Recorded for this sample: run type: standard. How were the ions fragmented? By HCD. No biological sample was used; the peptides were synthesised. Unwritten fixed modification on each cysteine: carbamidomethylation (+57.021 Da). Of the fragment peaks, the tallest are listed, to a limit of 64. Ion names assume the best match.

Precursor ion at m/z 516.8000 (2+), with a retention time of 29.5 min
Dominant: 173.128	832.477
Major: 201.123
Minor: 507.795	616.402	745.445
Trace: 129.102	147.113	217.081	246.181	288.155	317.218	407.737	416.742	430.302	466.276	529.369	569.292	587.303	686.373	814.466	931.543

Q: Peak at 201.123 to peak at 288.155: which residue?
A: It works out to 87.032, which fits serine (S) (residue mass 87.032).

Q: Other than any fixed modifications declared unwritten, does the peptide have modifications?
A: No modification to report.

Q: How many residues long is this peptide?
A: 10 residues long.

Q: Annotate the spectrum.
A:
  147.113 y1
  246.181 y2
  317.218 y3
  430.302 y4
  529.369 y5
  616.402 y6
  745.445 y7
  832.477 y8
  416.742 y8(2+)
  931.543 y9
  466.276 y9(2+)
  201.123 b2
  288.155 b3
  129.102 y1-H2O
  814.466 y8-H2O
  407.737 y8-H2O(2+)
  173.128 a2
  507.795 p-H2O(2+)
  217.081 internal-SE

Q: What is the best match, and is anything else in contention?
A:
- TVSESVIAVK 99%

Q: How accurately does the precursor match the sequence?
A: We calculate m/z 516.8004, so the error is -0.8 ppm.